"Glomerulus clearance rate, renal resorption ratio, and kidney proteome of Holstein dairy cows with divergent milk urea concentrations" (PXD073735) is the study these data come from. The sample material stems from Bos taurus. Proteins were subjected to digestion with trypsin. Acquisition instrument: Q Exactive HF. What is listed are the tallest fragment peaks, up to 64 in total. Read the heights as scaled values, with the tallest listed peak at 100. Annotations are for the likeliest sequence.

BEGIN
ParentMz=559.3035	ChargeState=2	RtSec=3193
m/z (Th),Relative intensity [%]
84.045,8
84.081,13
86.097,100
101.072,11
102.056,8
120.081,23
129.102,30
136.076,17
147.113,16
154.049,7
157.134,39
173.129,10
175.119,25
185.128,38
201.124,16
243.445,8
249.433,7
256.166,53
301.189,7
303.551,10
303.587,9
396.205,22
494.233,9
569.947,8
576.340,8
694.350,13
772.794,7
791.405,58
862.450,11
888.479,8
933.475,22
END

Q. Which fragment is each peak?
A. 175.119 -> y1, 494.233 -> y4, 694.350 -> y6, 791.405 -> y7, 396.205 -> y7^2, 862.450 -> y8, 933.475 -> y9, 185.128 -> b2, 256.166 -> b3, 157.134 -> a2, 173.129 -> internal SL-CO, 201.124 -> internal SL, 86.097 -> immonium L/I, 120.081 -> immonium F

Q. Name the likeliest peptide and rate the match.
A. ALAAPSLGFDR (confidence 0.99)

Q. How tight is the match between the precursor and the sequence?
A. Expected m/z 559.3037; deviation -0.3 ppm.

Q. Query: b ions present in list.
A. b2 and b3.

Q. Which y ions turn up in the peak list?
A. y1, y4, y6, y7, y8 and y9.